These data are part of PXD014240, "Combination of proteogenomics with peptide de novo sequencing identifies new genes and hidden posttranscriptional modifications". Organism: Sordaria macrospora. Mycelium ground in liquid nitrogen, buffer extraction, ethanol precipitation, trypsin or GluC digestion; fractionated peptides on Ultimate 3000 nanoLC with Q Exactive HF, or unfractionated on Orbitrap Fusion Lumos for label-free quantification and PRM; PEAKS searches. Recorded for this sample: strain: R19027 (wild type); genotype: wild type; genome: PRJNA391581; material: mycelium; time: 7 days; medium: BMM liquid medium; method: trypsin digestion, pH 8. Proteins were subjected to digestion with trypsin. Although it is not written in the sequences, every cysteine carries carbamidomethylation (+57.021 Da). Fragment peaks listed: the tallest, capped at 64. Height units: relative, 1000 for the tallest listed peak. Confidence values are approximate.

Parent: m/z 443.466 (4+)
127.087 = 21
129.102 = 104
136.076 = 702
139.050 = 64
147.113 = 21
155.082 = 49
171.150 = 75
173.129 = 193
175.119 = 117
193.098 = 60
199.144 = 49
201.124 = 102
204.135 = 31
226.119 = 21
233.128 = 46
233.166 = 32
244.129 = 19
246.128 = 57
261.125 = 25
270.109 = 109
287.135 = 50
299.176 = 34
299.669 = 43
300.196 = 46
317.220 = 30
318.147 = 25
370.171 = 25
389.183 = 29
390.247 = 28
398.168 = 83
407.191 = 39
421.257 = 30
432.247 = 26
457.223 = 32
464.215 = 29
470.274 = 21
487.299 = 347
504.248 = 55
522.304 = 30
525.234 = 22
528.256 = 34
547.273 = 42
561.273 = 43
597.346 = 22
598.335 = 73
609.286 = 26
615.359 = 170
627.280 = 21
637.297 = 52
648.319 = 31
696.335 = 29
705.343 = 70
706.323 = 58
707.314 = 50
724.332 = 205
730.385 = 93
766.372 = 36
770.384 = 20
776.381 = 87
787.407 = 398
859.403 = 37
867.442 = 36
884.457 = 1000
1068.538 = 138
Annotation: 884.457: y8; 136.076: immonium Y; 787.407: y7; 487.299: y4; 724.332: b6; 615.359: y5; 175.119: y1; 270.109: internal PGD; 730.385: y6; 398.168: internal PGDQ; 598.335: y5-17; 706.323: b6-18; 504.248: b4; 155.082: internal PG; 233.128: internal YP-28; 299.669: y5-17^2; 407.191: b3; 299.176: y5-18^2; 696.335: a6; 389.183: b3-18; 390.247: y3; 261.125: internal YP; 318.147: internal PYG; 597.346: y5-18; 226.119: b2-18; 470.274: y4-17; 127.087: internal PG-28; 770.384: y7-17; 244.129: b2
Putative peptide: DKYPYGYPGDQPSKR
Reliability: near certain, 99%
Other contenders: none close
Modified residues: none
Monoisotopic mass: 1769.8373 Da
Explained intensity: 68%
Backbone bonds with an ion: 11 of 14
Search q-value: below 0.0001
Source protein: Uncharacterized protein (SMACR_01839, A0A8S9A0M4)
Observed mass: 1769.835 Da